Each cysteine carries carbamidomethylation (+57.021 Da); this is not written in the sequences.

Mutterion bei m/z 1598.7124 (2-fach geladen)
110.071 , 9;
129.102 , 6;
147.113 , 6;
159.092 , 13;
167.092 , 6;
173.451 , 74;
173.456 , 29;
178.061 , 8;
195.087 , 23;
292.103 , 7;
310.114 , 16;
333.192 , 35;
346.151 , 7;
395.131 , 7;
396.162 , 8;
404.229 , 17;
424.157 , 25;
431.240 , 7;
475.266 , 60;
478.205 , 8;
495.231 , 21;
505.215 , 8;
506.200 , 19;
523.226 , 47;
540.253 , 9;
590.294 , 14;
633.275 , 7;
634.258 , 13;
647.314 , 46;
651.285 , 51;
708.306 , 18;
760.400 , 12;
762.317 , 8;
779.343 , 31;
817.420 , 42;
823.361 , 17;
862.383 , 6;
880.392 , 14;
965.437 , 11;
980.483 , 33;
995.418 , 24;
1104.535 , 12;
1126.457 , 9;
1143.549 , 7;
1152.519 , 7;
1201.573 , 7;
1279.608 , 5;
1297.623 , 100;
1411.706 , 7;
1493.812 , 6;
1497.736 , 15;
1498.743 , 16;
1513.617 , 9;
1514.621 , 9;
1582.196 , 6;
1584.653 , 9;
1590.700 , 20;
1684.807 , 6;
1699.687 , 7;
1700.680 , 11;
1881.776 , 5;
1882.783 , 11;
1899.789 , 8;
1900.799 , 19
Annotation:
- 1297.62: y(12)
- 475.27: y(4)
- 651.29: b(6)
- 523.23: b(5)
- 647.31: y(6)
- 817.42: y(8)
- 333.19: y(2)
- 980.48: y(9)
- 779.34: b(8)
- 424.16: b(4)
- 995.42: b(10)
- 195.09: b(2)
- 495.23: a(5)
- 506.20: b(5)-17
- 708.31: b(7)
- 404.23: y(3)
- 1498.74: y(14) 13C
- 310.11: b(3)
- 1497.74: y(14)
- 880.39: b(9)
- 590.29: y(5)
- 634.26: b(6)-17
- 159.09: Imm-W
- 760.40: y(7)
- 1700.68: b(16) 13C
- 1882.78: b(18)-17
- 1514.62: b(14) 13C
- 1126.46: b(11)
- 110.07: Imm-H
- 1584.65: b(15)
- 1513.62: b(14)
- 762.32: b(8)-17
- 396.16: a(4)
- 505.22: b(5)-18
- 1899.79: b(18)
- 292.10: b(3)-18
- 1699.69: b(16)
- 1143.55: y(10)
- 633.28: b(6)-18
- 167.09: a(2)
- 862.38: b(9)-18
- 129.10: y(1)-18
- 147.11: y(1)
- 1279.61: y(12)-18
- 1881.78: b(18)-18
Peptide call: GHDNVQGATDMCNLADSLPGYYGLGDAAWK
Confidence in the match: confident, 99%
PTMs: only the fixed ones
Chemical formula: C137H202N38O47S2
Monoisotopic mass: 3195.4026 Da
Precursor mass error: +2.4 ppm
Share of listed intensity explained: 76%
From protein: Formate dehydrogenase, catalytic subunit alpha FdhA (fdhA3, A0AA86AQU3)
Protein's organism: Sulfurospirillum multivorans
Measured neutral mass: 3195.410 Da

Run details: Organisms in this study: Sulfurospirillum multivorans and Sulfurospirillum cavolei NBRC 109482. Conditions of this sample: material: cells; extract: crude extract, short SDS gel cleanup. The protease here was trypsin. Precursors were fragmented using HCD; instrument: Orbitrap Fusion.